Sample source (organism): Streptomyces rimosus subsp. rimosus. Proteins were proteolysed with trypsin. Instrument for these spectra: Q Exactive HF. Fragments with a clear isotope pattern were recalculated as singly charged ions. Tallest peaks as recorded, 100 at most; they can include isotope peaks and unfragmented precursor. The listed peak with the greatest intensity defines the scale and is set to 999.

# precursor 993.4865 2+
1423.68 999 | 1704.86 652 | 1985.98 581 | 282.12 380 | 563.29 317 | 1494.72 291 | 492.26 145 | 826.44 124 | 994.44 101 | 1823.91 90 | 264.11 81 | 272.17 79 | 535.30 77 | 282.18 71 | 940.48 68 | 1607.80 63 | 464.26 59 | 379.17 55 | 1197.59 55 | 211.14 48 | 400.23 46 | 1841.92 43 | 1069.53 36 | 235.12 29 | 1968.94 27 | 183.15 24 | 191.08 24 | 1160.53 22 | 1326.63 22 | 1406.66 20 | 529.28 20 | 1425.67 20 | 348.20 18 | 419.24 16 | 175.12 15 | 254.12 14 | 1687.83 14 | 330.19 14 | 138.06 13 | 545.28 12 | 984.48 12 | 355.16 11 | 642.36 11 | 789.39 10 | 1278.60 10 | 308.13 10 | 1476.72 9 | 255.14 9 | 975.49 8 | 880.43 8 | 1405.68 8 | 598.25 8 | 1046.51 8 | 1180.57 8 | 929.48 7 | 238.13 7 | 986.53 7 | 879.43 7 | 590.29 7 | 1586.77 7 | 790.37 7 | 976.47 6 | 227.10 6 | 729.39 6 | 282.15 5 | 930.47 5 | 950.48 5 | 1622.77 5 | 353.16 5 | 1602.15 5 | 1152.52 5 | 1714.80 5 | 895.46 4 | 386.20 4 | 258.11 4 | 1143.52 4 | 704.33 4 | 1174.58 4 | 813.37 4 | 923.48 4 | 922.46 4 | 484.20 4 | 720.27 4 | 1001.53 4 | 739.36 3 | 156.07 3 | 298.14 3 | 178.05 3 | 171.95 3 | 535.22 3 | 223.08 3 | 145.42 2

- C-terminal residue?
  Arginine (R).

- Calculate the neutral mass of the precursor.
  It comes to 1984.958 Da, via (m/z − 1.00728) × 2.

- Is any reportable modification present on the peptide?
  Modifications to report: none.

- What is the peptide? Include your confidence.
  SGHPLAPEQENPSLEQPR (prob. 99%)

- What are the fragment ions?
  - 272.17: y2
- 400.23: y3
- 529.28: y4
- 642.36: y5
- 729.39: y6
- 826.44: y7
- 940.48: y8
- 1069.53: y9
- 1197.59: y10
- 1326.63: y11
- 1423.68: y12
- 1494.72: y13
- 1607.80: y14
- 1704.86: y15
- 1841.92: y16
- 282.12: b3
- 379.17: b4
- 492.26: b5
- 563.29: b6
- 789.39: b8
- 1160.53: b11
- 1714.80: b16
- 255.14: y2-NH3
- 590.29: y10-H2O^2
- 1405.68: y12-H2O
- 1406.66: y12-NH3
- 1476.72: y13-H2O
- 739.36: y13-NH3^2
- 1687.83: y15-NH3
- 1823.91: y16-H2O
- 264.11: b3-H2O
- 545.28: b6-H2O
- 254.12: a3
- 464.26: a5
- 535.30: a6
- 984.48: precursor-H2O^2
- 1985.98: precursor
- 211.14: internal PL
- 227.10: internal PE
- 235.12: internal HP
- 258.11: internal EQ
- 282.18: internal PLA
- 484.20: internal PEQE
- 598.25: internal PEQEN

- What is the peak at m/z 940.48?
  m/z 940.48 is assigned as y8, that is, the last 8 residues (NPSLEQPR), charge 1+.